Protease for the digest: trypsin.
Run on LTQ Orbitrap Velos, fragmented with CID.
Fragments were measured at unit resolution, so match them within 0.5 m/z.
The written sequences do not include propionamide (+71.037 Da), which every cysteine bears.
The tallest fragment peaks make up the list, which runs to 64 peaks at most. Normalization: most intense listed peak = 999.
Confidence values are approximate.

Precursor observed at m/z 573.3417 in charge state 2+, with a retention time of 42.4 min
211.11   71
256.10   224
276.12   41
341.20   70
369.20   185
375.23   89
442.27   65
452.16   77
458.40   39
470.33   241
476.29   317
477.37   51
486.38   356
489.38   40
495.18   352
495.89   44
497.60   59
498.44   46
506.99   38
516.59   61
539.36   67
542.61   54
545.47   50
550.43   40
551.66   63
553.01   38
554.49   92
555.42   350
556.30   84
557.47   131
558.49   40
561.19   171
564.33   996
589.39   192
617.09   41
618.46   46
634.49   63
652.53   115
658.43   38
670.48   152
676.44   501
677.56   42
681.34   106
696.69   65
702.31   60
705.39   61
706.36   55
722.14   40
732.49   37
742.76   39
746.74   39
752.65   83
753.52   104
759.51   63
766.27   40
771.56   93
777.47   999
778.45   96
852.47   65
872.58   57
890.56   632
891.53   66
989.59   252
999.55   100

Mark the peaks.
y(2)+ +EK at 276.12, y(3)+ +V at 375.23, y(4)+ +T at 476.29, y(5)+ +L at 589.39, y(6)+ +S at 676.44, y(7)+ +T at 777.47, y(8)+ +L at 890.56, y(9)+ +V at 989.59, y(9)++ at 495.18, b(3)+ +GVV at 256.10, b(4)+ +L at 369.20, b(5)+ +T at 470.33, b(6)+ +S at 557.47, b(7)+ +L at 670.48, b(8)+ +T at 771.56, b(10)+ +VE at 999.55, y(6)-H2O+ at 658.43, y(7)-H2O+ at 759.51, y(8)-H2O+ at 872.58, y(9)-H2O++ at 486.38, b(6)-H2O+ at 539.36, b(8)-H2O+ at 753.52, b(9)-H2O+ at 852.47, a(4)+ at 341.20, prec-H2O++ at 564.33, y(4)+ M+1 at 477.37, b(6)+ M+1 at 558.49, y(6)+ M+1 at 677.56, y(7)+ M+1 at 778.45, y(8)+ M+1 at 891.53

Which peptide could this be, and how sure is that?
1. GVVLTSLTVEK (confident)

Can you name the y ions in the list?
y2, y3, y4, y5, y6, y7, y8 and y9.